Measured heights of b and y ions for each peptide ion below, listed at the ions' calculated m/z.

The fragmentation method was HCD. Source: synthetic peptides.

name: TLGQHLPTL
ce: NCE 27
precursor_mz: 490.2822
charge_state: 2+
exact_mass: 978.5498
mz: [132.102,215.139,233.150,272.160,325.685,330.202,374.211,383.216,400.219,424.735,439.758,443.286,537.278,580.345,650.362,708.404,747.415,765.425,848.462,878.509]
i: [189,530,121,32,33,292,90,23,11,94,93,67,90,75,399,24,232,999,247,58]
ion: ["y1","b2","y2","b3","b6++","y3","b7++","y7++","b4","b8++","y8++","y4","b5","y5","b6","y6","b7","y7","b8","y8"]

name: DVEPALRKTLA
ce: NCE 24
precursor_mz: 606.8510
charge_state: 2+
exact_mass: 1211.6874
mz: [203.139,215.103,304.187,344.145,432.282,435.282,499.803,505.785,549.338,562.327,588.383,701.467,772.504,869.557,909.515,998.599]
i: [31,385,15,181,27,999,462,107,223,142,44,38,52,755,51,109]
ion: ["y2","b2","y3","b3","y4","y8++","y9++","b9++","y10++","b10++","y5","y6","y7","y8","b8","y9"]

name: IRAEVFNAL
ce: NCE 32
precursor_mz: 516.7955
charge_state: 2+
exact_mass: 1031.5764
mz: [132.102,203.139,235.640,270.192,285.174,317.182,341.230,358.708,415.730,451.248,470.272,569.341,716.409,830.452,901.489,919.500]
i: [331,251,6,39,13,18,19,38,50,177,389,999,698,979,267,11]
ion: ["y1","y2","b4++","b2","b5++","y3","b3","b6++","b7++","b8++","b4","b5","b6","b7","b8","y8"]

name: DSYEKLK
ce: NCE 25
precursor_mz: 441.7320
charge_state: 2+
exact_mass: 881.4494
mz: [147.113,203.066,260.197,340.703,366.130,384.219,388.292,495.172,517.334,623.267,680.398,736.351,767.430]
i: [344,386,131,491,59,854,190,100,517,61,999,248,78]
ion: ["y1","b2","y2","y5++","b3","y6++","y3","b4","y4","b5","y5","b6","y6"]

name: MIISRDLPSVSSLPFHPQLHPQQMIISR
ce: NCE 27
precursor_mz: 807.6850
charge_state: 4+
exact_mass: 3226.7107
mz: [175.119,245.132,262.151,358.216,415.234,463.760,486.768,507.276,528.952,556.810,600.326,610.326,643.842,648.021,677.031,706.042,716.376,724.396,739.065,747.418,792.925,800.427,829.460,866.459,890.974,914.986,971.528,972.530,995.203,1013.545,1015.044,1058.560,1060.072,1112.613,1128.602,1199.645,1286.677,1399.761,1447.784]
i: [51,112,9,20,24,19,287,44,46,70,73,451,16,36,20,43,21,298,15,59,94,56,171,57,37,999,58,109,55,74,52,88,45,48,81,22,67,91,55]
ion: ["y1","b2","y2","b3","b7++","b8++","y8++","b9++","y13+++","b10++","b11++","y15+++","b12++","y16+++","y17+++","y18+++","b6","y12++","y19+++","y6","y13++","y21+++","b7","y14++","b16++","y15++","y16++","y8","y26+++","b9","y17++","y18++","b19++","b10","b20++","b11","b12","b13","y12"]

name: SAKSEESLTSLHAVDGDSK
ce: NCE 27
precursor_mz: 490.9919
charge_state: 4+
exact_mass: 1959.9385
mz: [147.113,159.076,234.145,316.648,346.167,360.164,377.188,406.193,414.696,467.230,471.238,503.246,514.754,521.220,565.278,601.630,620.289,621.820,625.309,632.289,635.817,665.336,671.336,691.326,719.321,828.385,832.405]
i: [103,73,321,55,22,32,53,75,135,27,97,94,220,67,999,69,70,193,55,114,29,179,31,183,247,99,21]
ion: ["y1","b2","y2","b6++","y7++","b7++","y11+++","y4","y8++","b9++","y9++","b5","y10++","y5","y11++","y17+++","y6","y12++","y18+++","b6","b12++","y13++","b13++","y7","b7","y8","b8"]

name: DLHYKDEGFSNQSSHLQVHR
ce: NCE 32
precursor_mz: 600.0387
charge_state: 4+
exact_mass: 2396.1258
mz: [175.119,229.118,312.178,326.698,329.171,366.177,386.685,395.228,402.543,411.246,431.553,438.744,451.206,479.717,480.576,482.260,529.241,539.305,546.289,553.251,582.589,596.767,603.310,623.638,646.826,652.389,653.789,657.336,677.993,717.818,720.361,723.679,748.871,772.362,789.448,813.393,870.906,873.379,876.480,901.405,934.954,958.427,963.512,1016.485,1043.485,1105.495]
i: [286,60,165,78,14,430,76,145,29,201,48,103,122,68,26,256,129,188,215,113,73,93,454,85,999,283,50,56,344,29,235,390,261,93,98,74,138,36,71,50,40,96,89,26,28,46]
ion: ["y1","b2","y2","y5++","b5++","b3","b6++","y6++","y10+++","y3","y11+++","y7++","b7++","b8++","y12+++","y8++","b4","y4","y9++","b9++","b15+++","b10++","y10++","y16+++","y11++","y5","b11++","b5","y17+++","b12++","y12++","y18+++","y13++","b6","y6","y14++","y15++","b15++","y7","b7","y16++","b8","y8","y17++","b18++","b9"]

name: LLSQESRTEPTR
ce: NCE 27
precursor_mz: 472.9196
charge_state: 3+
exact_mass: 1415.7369
mz: [175.119,227.175,314.207,373.219,407.725,423.725,488.246,502.262,552.276,595.792,603.310,652.334]
i: [7,61,4,26,2,30,31,2,44,999,5,209]
ion: ["y1","b2","b3","y3","b7++","y7++","y8++","y4","y9++","y10++","y5","y11++"]

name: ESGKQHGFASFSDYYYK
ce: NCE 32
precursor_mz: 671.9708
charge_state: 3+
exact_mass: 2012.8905
mz: [147.113,217.082,310.176,334.162,362.672,436.206,471.725,473.239,515.241,632.291,636.303,689.805,751.330,771.336,838.362,899.415,942.931,985.430,1072.462,1143.499,1290.568,1347.589]
i: [565,100,999,66,105,73,72,501,84,63,747,230,352,72,942,261,83,582,754,630,66,176]
ion: ["y1","b2","y2","b6++","b7++","b8++","b9++","y3","b10++","b12++","y4","b13++","y5","b14++","y6","y15++","y16++","y7","y8","y9","y10","y11"]

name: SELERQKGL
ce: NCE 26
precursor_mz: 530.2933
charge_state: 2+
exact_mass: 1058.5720
mz: [132.102,189.123,217.082,301.193,317.218,330.166,365.714,372.188,422.256,436.235,445.277,459.209,464.746,486.777,601.378,615.310,730.421,743.368,843.505,871.463,928.485]
i: [42,279,999,14,147,192,53,12,939,565,41,86,703,177,230,117,286,223,420,253,16]
ion: ["y1","y2","b2","y5++","y3","b3","y6++","b6++","y7++","b7++","y4","b4","b8++","y8++","y5","b5","y6","b6","y7","b7","b8"]

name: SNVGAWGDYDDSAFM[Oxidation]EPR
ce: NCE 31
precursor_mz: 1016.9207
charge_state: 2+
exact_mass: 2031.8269
mz: [175.119,202.082,272.172,301.151,358.172,401.214,429.209,548.250,615.289,672.310,695.318,766.355,802.820,853.387,968.414,1083.441,1246.505,1361.531,1418.553,1604.632,1675.669,1732.691]
i: [100,999,768,190,185,303,321,119,155,58,174,96,125,332,277,266,351,184,751,314,51,92]
ion: ["y1","b2","y2","b3","b4","y3","b5","y4","b6","b7","y5","y6","y13++","y7","y8","y9","y10","y11","y12","y13","y14","y15"]

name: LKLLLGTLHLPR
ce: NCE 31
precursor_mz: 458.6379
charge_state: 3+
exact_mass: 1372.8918
mz: [175.119,242.186,261.661,272.172,318.203,355.270,368.727,385.256,397.238,453.780,468.354,495.329,510.322,522.315,566.864,581.438,630.911,635.399,638.460,736.446,739.508,793.468,852.592,906.552,1019.636,1132.720]
i: [99,312,294,474,78,197,64,488,405,818,58,29,534,759,499,12,200,324,8,157,60,999,8,829,121,22]
ion: ["y1","b2","y4++","y2","y5++","b3","y6++","y3","y7++","y8++","b4","b9++","y9++","y4","y10++","b5","y11++","y5","b6","y6","b7","y7","b8","y8","y9","y10"]